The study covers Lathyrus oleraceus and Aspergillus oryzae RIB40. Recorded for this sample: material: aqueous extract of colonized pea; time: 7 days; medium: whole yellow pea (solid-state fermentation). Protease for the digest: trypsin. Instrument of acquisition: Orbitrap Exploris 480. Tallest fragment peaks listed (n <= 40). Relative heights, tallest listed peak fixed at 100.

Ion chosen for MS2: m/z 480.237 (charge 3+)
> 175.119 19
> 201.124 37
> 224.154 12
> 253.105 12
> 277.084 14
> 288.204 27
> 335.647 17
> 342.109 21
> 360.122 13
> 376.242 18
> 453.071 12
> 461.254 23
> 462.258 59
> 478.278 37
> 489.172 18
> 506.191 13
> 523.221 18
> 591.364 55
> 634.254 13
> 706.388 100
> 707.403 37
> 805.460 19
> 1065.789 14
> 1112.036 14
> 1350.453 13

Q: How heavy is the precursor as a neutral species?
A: First m/z − 1.00728, then × 3: 1437.689 Da.

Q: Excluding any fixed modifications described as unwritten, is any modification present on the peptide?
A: Yes, it carries oxidation on M3 and oxidation to kynurenine on W9.

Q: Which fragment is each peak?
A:
175.119: y1
277.084: internal-M(+15.99)E
288.204: y2
360.122: b3-NH3
461.254: y3-NH3
478.278: y3
489.172: b4-NH3
506.191: b4
591.364: y4
634.254: b5
706.388: y5
805.460: y6

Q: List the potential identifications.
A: QTM(+15.99)EQVDLW(+3.99)LR (90%)

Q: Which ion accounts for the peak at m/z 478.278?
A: At m/z 478.278: y3, corresponding to the last 3 residues (WLR), charge 1+.